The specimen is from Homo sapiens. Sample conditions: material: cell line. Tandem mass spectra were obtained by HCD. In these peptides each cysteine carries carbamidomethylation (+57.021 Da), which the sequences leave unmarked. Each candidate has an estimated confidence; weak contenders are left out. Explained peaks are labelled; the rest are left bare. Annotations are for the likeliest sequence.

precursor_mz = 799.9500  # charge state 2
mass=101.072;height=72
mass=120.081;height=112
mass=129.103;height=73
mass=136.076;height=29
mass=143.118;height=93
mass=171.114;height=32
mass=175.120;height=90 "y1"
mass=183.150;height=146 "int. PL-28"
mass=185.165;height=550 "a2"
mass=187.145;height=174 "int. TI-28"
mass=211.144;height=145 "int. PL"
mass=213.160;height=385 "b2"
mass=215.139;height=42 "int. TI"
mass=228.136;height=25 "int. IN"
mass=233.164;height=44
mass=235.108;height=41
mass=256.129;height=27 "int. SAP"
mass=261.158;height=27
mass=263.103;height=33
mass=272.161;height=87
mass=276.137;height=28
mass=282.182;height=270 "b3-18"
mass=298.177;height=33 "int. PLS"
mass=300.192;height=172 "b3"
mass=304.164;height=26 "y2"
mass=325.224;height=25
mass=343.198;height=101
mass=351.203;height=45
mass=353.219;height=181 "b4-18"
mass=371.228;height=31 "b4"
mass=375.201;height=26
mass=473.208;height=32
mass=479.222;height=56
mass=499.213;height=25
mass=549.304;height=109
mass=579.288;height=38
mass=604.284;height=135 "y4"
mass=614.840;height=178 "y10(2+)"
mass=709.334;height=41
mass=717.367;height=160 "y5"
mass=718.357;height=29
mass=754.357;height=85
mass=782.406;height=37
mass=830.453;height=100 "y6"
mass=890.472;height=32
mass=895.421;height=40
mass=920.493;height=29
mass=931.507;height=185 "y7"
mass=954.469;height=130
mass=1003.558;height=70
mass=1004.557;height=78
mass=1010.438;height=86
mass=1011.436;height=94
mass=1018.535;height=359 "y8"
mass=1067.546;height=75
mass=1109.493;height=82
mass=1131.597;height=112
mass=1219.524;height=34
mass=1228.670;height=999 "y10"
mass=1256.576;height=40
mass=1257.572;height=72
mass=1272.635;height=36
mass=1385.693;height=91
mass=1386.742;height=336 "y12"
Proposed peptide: LVSAPLSTIINWER
Probability: 99%
Competing matches: n/a
Elemental formula: C73H119N19O21; Matched intensity: 66%; Backbone bonds with an ion: 10 of 13; Precursor neutral mass: 1597.885 Da; Order not shown by the fragments: L1-V2, P5-L6, N11-W12